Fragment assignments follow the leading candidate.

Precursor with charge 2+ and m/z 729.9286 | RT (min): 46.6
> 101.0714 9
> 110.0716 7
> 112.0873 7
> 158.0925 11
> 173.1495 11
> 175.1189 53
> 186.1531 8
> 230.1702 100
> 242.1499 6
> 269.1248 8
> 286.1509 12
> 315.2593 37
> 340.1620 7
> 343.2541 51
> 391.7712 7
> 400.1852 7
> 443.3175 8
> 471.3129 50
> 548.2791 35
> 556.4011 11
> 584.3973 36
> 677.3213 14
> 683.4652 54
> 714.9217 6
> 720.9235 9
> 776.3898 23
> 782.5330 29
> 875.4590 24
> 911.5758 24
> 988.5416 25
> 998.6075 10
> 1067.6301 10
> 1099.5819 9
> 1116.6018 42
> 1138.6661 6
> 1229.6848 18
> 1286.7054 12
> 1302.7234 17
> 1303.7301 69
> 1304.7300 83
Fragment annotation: 175.1189 -> y1, 548.2791 -> y5, 677.3213 -> y6, 776.3898 -> y7, 875.4590 -> y8, 988.5416 -> y9, 1116.6018 -> y10, 343.2541 -> b1, 471.3129 -> b2, 584.3973 -> b3, 683.4652 -> b4, 782.5330 -> b5, 911.5758 -> b6, 998.6075 -> b7, 158.0925 -> y1-NH3, 286.1509 -> y2-NH3, 1099.5819 -> y10-NH3, 1067.6301 -> b8-H2O, 1138.6661 -> b9-H2O, 315.2593 -> a1, 443.3175 -> a2, 556.4011 -> a3, 720.9235 -> p-H2O 2+, 242.1499 -> internal QL, 101.0714 -> imm(Q), 112.0873 -> imm(R-NH3), 230.1702 -> intact tag
Suggested sequence: [TMT6plex]-LQLVVESSAQR [very high]
Modified residues: a TMT 6/10/11-plex tag on the N-terminus | Molecular formula: C60[13C]4H112N17[15N]O20 | Error: +1.5 ppm | Backbone bonds with an ion: 8 of 10 | Protein's organism: Rattus norvegicus

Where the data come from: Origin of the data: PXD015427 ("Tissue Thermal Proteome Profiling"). Species of origin: Rattus norvegicus. Peptides were generated by digestion with trypsin. The spectra come from Q Exactive, and fragmentation was by HCD.